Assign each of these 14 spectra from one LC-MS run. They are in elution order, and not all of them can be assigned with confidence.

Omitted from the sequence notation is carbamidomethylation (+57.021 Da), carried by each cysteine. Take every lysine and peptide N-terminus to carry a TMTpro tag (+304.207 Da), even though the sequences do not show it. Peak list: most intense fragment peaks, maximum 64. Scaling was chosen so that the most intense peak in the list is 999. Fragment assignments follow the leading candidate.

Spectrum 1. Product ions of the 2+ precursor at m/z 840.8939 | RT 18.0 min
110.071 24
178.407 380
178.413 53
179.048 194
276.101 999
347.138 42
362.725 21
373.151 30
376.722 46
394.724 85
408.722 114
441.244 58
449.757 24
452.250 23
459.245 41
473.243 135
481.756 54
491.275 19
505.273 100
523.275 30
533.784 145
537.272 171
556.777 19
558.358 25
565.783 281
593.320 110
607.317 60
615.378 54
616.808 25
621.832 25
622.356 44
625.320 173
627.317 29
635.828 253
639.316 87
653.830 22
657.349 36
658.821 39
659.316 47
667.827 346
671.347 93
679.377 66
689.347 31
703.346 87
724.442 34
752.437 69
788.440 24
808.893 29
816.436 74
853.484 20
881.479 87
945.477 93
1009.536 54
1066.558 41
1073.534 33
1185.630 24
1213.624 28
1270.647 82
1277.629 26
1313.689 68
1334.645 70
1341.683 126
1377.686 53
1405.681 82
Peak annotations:
* 179.048 = y1
* 276.101 = y2
* 347.138 = y3
* 452.250 = b1
* 622.356 = b3
* 679.377 = b4
* 816.436 = b5
* 945.477 = b6
* 473.243 = b6²⁺
* 1073.534 = b7
* 537.272 = b7²⁺
* 565.783 = b8²⁺
* 1277.629 = b9
* 639.316 = b9²⁺
* 1334.645 = b10
* 667.827 = b10²⁺
* 1405.681 = b11
* 703.346 = b11²⁺
* 558.358 = b3-CH4SO
* 615.378 = b4-CH4SO
* 752.437 = b5-CH4SO
* 881.479 = b6-CH4SO
* 1009.536 = b7-CH4SO
* 1066.558 = b8-CH4SO
* 556.777 = b8-H2O²⁺
* 1213.624 = b9-CH4SO
* 1270.647 = b10-CH4SO
* 658.821 = b10-H2O²⁺
* 659.316 = b10-NH3²⁺
* 1341.683 = b11-CH4SO
* 788.440 = a5
* 1377.686 = a11
* 808.893 = prec-CH4SO²⁺
* 110.071 = Imm-H
Shortlist:
- M(ox)GLGHEQGFGAPC | 0.99
Share of listed intensity explained: 62%; Protein match: Testin (TES, Q9UGI8); Location: 10-22; Taxon: Homo sapiens; Measured neutral mass: 1679.773 Da; Cleavage: one end was not made by the enzyme

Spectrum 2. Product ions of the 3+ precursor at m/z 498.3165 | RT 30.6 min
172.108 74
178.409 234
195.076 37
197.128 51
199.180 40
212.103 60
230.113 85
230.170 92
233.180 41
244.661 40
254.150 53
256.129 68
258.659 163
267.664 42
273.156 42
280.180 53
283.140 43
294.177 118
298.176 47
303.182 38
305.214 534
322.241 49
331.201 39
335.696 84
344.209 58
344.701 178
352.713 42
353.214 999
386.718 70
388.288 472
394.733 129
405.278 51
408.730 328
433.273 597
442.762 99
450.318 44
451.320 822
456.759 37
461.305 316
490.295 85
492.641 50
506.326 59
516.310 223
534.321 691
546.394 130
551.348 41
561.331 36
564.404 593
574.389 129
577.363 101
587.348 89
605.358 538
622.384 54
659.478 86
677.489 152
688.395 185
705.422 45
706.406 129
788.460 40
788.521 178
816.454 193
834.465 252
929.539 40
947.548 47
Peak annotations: nothing assigned
Shortlist: unknown
Measured neutral mass: 1491.928 Da

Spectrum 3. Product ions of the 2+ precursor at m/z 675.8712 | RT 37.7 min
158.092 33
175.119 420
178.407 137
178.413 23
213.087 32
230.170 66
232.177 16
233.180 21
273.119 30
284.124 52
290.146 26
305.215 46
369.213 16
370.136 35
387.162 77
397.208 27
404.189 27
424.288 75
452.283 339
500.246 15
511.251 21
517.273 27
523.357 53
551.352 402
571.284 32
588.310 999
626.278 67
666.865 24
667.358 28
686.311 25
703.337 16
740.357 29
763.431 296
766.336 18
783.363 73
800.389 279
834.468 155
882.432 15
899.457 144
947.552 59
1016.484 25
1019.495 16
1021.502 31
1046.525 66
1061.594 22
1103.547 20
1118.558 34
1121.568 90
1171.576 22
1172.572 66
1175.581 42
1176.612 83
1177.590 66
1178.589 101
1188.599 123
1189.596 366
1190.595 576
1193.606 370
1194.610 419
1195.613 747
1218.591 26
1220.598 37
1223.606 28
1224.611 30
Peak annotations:
* 175.119 = y1
* 290.146 = y2
* 404.189 = y3
* 517.273 = y4
* 588.310 = y5
* 703.337 = y6
* 800.389 = y7
* 899.457 = y8
* 452.283 = b1
* 551.352 = b2
* 763.431 = b4
* 834.468 = b5
* 947.552 = b6
* 1061.594 = b7
* 1176.612 = b8
* 158.092 = y1-NH3
* 273.119 = y2-NH3
* 387.162 = y3-NH3
* 500.246 = y4-NH3
* 571.284 = y5-NH3
* 686.311 = y6-NH3
* 783.363 = y7-NH3
* 882.432 = y8-NH3
* 424.288 = a1
* 523.357 = a2
* 666.865 = prec-H2O²⁺
* 667.358 = prec-NH3²⁺
* 213.087 = int(PD)
* 284.124 = int(PDA)
* 397.208 = int(PDAL)
* 511.251 = int(PDALN)
* 626.278 = int(PDALND)
* 305.215 = tag ion
Shortlist:
- FVPDALNDR | 0.99
Share of listed intensity explained: 52%; Protein match: Stalled ribosome sensor GCN1 (GCN1, Q92616); Location: 1260-1268; Taxon: Homo sapiens; Measured neutral mass: 1349.728 Da; Cleavage: one end was not made by the enzyme

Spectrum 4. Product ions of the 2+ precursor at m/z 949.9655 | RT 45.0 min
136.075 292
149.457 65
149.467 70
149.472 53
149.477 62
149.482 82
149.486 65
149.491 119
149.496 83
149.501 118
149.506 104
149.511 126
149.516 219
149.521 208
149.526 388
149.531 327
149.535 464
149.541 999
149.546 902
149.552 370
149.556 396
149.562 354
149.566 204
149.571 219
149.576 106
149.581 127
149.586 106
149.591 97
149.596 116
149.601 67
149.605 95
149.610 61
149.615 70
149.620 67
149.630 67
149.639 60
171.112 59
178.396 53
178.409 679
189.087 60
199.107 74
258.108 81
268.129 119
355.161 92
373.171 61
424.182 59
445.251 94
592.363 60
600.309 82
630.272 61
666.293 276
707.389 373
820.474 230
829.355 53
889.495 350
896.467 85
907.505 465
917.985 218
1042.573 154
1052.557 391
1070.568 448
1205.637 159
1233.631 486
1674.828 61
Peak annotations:
* 666.293 = y7
* 829.355 = y8
* 592.363 = b3
* 707.389 = b4
* 820.474 = b5
* 907.505 = b6
* 1070.568 = b7
* 1233.631 = b8
* 189.087 = y2-H2O
* 889.495 = b6-H2O
* 1052.557 = b7-H2O
* 1674.828 = b13-H2O
* 1042.573 = a7
* 1205.637 = a8
* 373.171 = int(PTSS)
* 136.075 = Imm-Y
Shortlist:
- SSLDLSYYPTSSSTS | 0.85
- another sequence or form | 0.15
Share of listed intensity explained: 31%; Protein match: Emerin (EMD, P50402); Location: 175-189; Taxon: Homo sapiens; Measured neutral mass: 1897.916 Da; Cleavage: one end was not made by the enzyme

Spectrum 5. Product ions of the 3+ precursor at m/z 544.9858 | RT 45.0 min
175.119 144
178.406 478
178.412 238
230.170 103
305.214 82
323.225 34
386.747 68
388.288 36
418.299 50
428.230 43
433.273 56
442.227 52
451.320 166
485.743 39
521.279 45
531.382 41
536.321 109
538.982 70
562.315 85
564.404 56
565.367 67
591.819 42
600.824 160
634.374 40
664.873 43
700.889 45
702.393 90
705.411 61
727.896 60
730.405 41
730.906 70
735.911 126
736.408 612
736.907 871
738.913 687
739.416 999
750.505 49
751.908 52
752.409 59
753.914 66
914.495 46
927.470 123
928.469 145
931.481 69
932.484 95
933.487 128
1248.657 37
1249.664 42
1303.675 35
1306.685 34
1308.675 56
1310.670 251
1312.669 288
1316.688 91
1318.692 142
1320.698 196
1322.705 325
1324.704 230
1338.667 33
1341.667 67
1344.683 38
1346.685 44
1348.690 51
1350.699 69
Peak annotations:
* 451.320 = y1
* 564.404 = y2
* 750.505 = y4
* 536.321 = y7²⁺
* 433.273 = b1
* 562.315 = b2
* 538.982 = prec-H2O³⁺
* 305.214 = tag ion
Shortlist:
- QEGLESVLK plus a sodium ion in place of a proton (+21.982 Da), site not determined | 0.40
- another sequence or form | 0.60
Measured neutral mass: 1631.936 Da

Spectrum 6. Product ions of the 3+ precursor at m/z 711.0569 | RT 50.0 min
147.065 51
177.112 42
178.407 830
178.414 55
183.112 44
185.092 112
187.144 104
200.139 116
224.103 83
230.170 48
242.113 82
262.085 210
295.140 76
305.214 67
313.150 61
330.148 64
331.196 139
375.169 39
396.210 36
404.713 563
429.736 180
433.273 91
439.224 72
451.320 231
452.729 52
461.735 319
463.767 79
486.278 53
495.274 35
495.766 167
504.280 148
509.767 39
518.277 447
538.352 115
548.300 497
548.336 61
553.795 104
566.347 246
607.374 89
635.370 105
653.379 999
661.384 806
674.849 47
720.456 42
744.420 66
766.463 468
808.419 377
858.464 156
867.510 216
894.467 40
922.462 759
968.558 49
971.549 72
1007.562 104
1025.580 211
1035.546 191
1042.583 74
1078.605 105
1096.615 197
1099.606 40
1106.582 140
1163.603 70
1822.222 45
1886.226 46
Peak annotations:
* 451.320 = y1
* 566.347 = y2
* 653.379 = y3
* 766.463 = y4
* 867.510 = y5
* 968.558 = y6
* 1025.580 = y7
* 1096.615 = y8
* 433.273 = b1
* 548.300 = b2
* 661.384 = b3
* 808.419 = b4
* 922.462 = b5
* 1035.546 = b6
* 1106.582 = b7
* 1163.603 = b8
* 548.336 = y2-H2O
* 635.370 = y3-H2O
* 1007.562 = y7-H2O
* 1078.605 = y8-H2O
* 744.420 = b4-CH4SO
* 858.464 = b5-CH4SO
* 971.549 = b6-CH4SO
* 1042.583 = b7-CH4SO
* 1099.606 = b8-CH4SO
* 894.467 = a5
* 262.085 = int(M(ox)N)
* 375.169 = int(LM(ox)N)
* 305.214 = tag ion
Shortlist:
- QDLM(ox)NIAGTTLSS(fo)K | 0.85
- another sequence or form | 0.15
Share of listed intensity explained: 59%; Protein match: T-complex protein 1 subunit beta (CCT2, P78371); Location: 157-170; Taxon: Homo sapiens; Measured neutral mass: 2130.149 Da

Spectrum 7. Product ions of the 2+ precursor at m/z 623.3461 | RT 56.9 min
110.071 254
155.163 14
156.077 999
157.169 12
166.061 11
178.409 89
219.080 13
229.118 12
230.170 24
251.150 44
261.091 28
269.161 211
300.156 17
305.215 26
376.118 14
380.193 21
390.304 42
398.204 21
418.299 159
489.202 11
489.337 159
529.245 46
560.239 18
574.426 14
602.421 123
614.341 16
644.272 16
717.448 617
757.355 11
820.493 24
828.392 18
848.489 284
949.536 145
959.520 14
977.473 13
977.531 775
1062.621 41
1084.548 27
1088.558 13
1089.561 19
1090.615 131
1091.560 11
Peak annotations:
* 156.077 = y1
* 269.161 = y2
* 398.204 = y3
* 529.245 = y4
* 644.272 = y5
* 757.355 = y6
* 828.392 = y7
* 418.299 = b1
* 489.337 = b2
* 602.421 = b3
* 717.448 = b4
* 848.489 = b5
* 977.531 = b6
* 1090.615 = b7
* 251.150 = y2-H2O
* 380.193 = y3-H2O
* 959.520 = b6-H2O
* 390.304 = a1
* 574.426 = a3
* 820.493 = a5
* 949.536 = a6
* 1062.621 = a7
* 614.341 = prec-H2O²⁺
* 229.118 = int(LD)
* 261.091 = int(ME)
* 300.156 = int(ALD)
* 376.118 = int(DME)
* 489.202 = int(LDME)
* 110.071 = Imm-H
* 305.215 = tag ion
Shortlist:
- LALDMEIH | 0.99
Share of listed intensity explained: 94%; Protein match: Prelamin-A/C (LMNA, P02545); Location: 367-374; Taxon: Homo sapiens; Measured neutral mass: 1244.678 Da; Cleavage: one end was not made by the enzyme

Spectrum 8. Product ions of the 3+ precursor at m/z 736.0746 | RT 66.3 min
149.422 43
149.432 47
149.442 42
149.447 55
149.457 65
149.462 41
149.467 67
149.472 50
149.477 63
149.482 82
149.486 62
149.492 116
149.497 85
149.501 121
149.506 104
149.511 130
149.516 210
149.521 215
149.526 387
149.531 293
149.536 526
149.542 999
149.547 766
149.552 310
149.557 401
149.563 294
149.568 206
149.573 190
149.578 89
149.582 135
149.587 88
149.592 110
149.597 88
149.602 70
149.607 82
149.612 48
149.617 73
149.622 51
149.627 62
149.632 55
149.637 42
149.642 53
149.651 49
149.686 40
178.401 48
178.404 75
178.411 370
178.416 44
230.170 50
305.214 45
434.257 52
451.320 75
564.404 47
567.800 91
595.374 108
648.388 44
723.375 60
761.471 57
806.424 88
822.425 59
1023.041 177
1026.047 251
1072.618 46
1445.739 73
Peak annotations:
* 451.320 = y1
* 595.374 = y3
* 567.800 = y8²⁺
* 1445.739 = y11
* 723.375 = y11²⁺
* 434.257 = b1
* 648.388 = b3
* 761.471 = b4
* 1072.618 = b7
* 305.214 = tag ion
Shortlist:
- ELTLPVDSTTLDGSK plus a sodium ion in place of a proton (+21.982 Da), site not determined | 0.40
- another sequence or form | 0.60
Measured neutral mass: 2205.202 Da

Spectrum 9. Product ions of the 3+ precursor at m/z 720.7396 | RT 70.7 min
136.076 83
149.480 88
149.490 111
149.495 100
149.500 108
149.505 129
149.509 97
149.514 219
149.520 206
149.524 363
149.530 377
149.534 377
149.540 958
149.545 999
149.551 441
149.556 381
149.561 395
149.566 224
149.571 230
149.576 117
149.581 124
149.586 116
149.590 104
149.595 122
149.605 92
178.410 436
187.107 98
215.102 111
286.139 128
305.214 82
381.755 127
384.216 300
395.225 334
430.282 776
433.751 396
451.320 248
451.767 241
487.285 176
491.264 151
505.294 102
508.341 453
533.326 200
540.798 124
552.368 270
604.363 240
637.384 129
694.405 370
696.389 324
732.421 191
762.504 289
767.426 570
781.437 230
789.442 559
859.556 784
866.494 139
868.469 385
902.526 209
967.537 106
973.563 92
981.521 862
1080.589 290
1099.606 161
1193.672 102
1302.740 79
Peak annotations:
* 451.320 = y1
* 508.341 = y2
* 637.384 = y3
* 694.405 = y4
* 781.437 = y5
* 868.469 = y6
* 967.537 = y7
* 533.326 = b2
* 696.389 = b3
* 767.426 = b4
* 866.494 = b5
* 981.521 = b6
* 1080.589 = b7
* 1193.672 = b8
* 286.139 = int(AVD)
* 136.076 = Imm-Y
* 305.214 = tag ion
Shortlist:
- EVYAVDVLVSSGEGK | 0.99
Share of listed intensity explained: 27%; Protein match: Proliferation-associated protein 2G4 (PA2G4, Q9UQ80); Location: 222-236; Taxon: Homo sapiens; Measured neutral mass: 2159.197 Da; Cleavage: one end was not made by the enzyme

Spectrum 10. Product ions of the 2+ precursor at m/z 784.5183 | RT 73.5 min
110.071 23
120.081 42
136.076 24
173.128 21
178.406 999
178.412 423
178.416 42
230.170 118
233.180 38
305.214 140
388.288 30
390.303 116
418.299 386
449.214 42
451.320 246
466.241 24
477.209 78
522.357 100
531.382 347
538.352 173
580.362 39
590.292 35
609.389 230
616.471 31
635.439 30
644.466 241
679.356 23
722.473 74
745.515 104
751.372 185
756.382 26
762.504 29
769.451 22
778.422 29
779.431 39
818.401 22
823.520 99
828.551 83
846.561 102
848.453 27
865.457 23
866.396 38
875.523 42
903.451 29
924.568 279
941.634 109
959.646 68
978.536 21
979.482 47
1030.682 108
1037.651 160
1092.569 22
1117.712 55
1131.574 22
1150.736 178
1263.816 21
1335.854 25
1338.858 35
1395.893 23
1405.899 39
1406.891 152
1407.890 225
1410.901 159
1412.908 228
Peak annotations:
* 451.320 = y1
* 538.352 = y2
* 609.389 = y3
* 722.473 = y4
* 823.520 = y5
* 924.568 = y6
* 1037.651 = y7
* 1150.736 = y8
* 418.299 = b1
* 531.382 = b2
* 644.466 = b3
* 745.515 = b4
* 846.561 = b5
* 959.646 = b6
* 1030.682 = b7
* 1117.712 = b8
* 828.551 = b5-H2O
* 941.634 = b6-H2O
* 390.303 = a1
* 616.471 = a3
* 305.214 = tag ion
Shortlist:
- ILITTIASK | 0.99
Share of listed intensity explained: 48%; Measured neutral mass: 1567.022 Da; Cleavage: one end was not made by the enzyme

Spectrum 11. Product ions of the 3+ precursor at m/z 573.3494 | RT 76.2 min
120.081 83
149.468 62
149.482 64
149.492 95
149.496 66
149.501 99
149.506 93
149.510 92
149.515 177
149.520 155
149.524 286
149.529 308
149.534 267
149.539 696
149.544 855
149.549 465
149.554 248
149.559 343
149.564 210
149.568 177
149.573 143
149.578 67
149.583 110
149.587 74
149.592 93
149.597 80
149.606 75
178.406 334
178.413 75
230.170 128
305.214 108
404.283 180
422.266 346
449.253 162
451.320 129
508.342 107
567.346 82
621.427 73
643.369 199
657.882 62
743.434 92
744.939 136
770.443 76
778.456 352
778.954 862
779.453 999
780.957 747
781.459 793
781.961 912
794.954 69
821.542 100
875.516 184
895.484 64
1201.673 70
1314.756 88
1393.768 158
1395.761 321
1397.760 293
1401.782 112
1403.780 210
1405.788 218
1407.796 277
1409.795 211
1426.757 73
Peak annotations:
* 451.320 = y1
* 508.342 = y2
* 621.427 = y3
* 821.542 = y5
* 1201.673 = y9
* 1314.756 = y10
* 657.882 = y10²⁺
* 404.283 = b1
* 567.346 = prec-H2O³⁺
* 305.214 = tag ion
Shortlist:
- VLSGVDTVLGK with a sodium ion in place of a proton (+21.982 Da) (unlocalised) | 0.40
- another sequence or form | 0.60
Measured neutral mass: 1717.026 Da

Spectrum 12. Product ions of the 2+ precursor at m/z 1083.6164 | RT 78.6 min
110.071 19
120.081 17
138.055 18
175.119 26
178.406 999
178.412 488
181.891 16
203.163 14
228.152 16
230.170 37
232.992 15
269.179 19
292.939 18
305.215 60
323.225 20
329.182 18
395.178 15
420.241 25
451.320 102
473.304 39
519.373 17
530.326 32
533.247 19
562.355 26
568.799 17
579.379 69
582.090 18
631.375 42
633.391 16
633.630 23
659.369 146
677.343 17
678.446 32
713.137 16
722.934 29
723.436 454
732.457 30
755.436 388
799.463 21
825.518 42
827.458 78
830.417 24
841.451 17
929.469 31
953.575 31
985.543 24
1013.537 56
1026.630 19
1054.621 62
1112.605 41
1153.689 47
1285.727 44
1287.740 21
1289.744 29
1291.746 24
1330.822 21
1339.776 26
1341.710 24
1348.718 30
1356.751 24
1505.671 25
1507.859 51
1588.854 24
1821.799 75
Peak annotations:
* 451.320 = y1
* 579.379 = y2
* 678.446 = y3
* 825.518 = y4
* 953.575 = y5
* 1054.621 = y6
* 1153.689 = y7
* 1339.776 = y8
* 1507.859 = y10
* 473.304 = b2
* 530.326 = b3
* 659.369 = b4
* 827.458 = b6
* 1013.537 = b7
* 1112.605 = b8
* 1341.710 = b10
* 562.355 = y2-NH3
* 631.375 = a4
* 799.463 = a6
* 985.543 = a7
* 329.182 = int(VTQ)
* 120.081 = Imm-F
* 305.215 = tag ion
Shortlist:
- PAGEPAWVTQFVQK | 0.99
Share of listed intensity explained: 25%; Measured neutral mass: 2165.218 Da

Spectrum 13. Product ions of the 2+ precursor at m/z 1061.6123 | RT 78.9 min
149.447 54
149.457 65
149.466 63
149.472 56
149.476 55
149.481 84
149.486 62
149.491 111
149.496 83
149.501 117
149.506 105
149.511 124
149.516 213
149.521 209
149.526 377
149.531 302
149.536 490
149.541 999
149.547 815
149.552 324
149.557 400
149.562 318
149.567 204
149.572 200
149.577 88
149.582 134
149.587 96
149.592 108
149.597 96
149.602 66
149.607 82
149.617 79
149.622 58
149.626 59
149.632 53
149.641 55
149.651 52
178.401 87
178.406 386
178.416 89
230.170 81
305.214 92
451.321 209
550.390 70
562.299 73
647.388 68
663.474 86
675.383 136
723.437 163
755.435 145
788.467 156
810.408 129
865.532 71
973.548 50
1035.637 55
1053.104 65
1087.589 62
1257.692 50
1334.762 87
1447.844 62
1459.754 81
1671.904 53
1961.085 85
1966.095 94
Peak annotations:
* 451.321 = y1
* 550.390 = y2
* 663.474 = y3
* 865.532 = y5
* 1035.637 = y7
* 1334.762 = y10
* 1447.844 = y11
* 562.299 = b2
* 675.383 = b3
* 788.467 = b4
* 973.548 = b6
* 1087.589 = b7
* 1257.692 = b9
* 1459.754 = b11
* 1671.904 = b13
* 647.388 = a3
* 1053.104 = prec-NH3²⁺
* 305.214 = tag ion
Shortlist:
- PCILGQNGISDLVK | 0.90
Share of listed intensity explained: 16%; Protein match: L-lactate dehydrogenase A chain (LDHA, P00338); Location: 292-305; Taxon: Homo sapiens; Measured neutral mass: 2121.210 Da; Cleavage: one end was not made by the enzyme

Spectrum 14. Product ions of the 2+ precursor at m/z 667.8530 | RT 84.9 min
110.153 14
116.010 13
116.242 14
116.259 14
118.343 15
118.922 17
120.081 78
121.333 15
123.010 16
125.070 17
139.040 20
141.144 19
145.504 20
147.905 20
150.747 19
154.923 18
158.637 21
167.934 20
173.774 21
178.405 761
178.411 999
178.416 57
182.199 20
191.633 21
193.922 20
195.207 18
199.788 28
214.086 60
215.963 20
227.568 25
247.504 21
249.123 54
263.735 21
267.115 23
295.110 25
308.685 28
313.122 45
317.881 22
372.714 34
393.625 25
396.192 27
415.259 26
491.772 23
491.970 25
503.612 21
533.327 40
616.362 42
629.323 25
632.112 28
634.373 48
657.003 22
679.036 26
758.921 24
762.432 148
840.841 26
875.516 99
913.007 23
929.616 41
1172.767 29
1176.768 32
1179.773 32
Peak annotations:
* 313.122 = y2
* 533.327 = b2
* 634.373 = b3
* 762.432 = b4
* 875.516 = b5
* 249.123 = y2-CH4SO
* 295.110 = y2-H2O
* 396.192 = y3-CH4SO
* 616.362 = b3-H2O
* 120.081 = Imm-F
Shortlist:
- DLTQLFM(ox)F | 0.75
- another sequence or form | 0.25
Measured neutral mass: 1333.691 Da

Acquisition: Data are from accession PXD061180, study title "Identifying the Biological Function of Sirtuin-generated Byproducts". Sampled organism(s): Homo sapiens. For digestion, trypsin was used. Spectra were acquired by HCD fragmentation; the instrument was Orbitrap Fusion Lumos.